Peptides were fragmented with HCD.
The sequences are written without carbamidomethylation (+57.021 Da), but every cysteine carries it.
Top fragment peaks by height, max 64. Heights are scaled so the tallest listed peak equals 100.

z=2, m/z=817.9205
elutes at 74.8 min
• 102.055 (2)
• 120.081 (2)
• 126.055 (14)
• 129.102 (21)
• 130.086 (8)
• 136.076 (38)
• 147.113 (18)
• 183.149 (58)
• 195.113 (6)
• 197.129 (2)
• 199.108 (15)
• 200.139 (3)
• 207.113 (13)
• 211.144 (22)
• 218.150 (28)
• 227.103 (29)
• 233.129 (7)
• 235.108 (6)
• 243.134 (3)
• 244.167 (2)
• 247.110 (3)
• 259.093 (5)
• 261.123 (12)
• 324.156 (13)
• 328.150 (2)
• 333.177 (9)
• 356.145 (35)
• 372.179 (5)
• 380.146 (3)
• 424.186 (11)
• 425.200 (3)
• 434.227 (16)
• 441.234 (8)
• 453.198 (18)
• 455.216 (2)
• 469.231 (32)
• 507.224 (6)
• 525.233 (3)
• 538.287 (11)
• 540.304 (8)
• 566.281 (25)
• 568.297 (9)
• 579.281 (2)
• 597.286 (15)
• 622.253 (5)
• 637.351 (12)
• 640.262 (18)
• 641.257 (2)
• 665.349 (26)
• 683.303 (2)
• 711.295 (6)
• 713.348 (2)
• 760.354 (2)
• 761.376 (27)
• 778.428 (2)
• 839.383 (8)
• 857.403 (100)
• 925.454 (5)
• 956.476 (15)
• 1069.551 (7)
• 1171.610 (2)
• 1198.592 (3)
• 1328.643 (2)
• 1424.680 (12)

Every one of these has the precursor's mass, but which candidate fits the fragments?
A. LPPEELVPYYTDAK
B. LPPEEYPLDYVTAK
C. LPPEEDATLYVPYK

Best fit: A
b and y ions matched: 15 for A, 8 for B and 7 for C.

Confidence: 99%
Identified fragments: 147.113 [y1], 218.150 [y2], 333.177 [y3], 434.227 [y4], 597.286 [y5], 760.354 [y6], 857.403 [y7], 956.476 [y8], 1069.551 [y9], 1198.592 [y10], 1424.680 [y12], 761.376 [y13^2], 211.144 [b2], 566.281 [b5], 778.428 [b7], 129.102 [y1-H2O], 130.086 [y1-NH3], 200.139 [y2-H2O], 579.281 [y5-H2O], 839.383 [y7-H2O], 183.149 [a2], 538.287 [a5], 195.113 [PP internal], 197.129 [VP internal], 199.108 [PE-CO internal], 227.103 [PE internal], 233.129 [PY-CO internal], 243.134 [EL internal], 259.093 [EE internal], 261.123 [PY internal], 324.156 [PPE internal], 356.145 [PEE internal], 372.179 [EEL internal], 380.146 [YTD internal], 424.186 [PYY internal], 453.198 [PPEE internal], 469.231 [PEEL internal], 525.233 [PYYT internal], 568.297 [PEELV internal], 640.262 [PYYTD internal], 665.349 [PPEELV internal], 711.295 [PYYTDA internal], 102.055 [E immonium], 136.076 [Y immonium]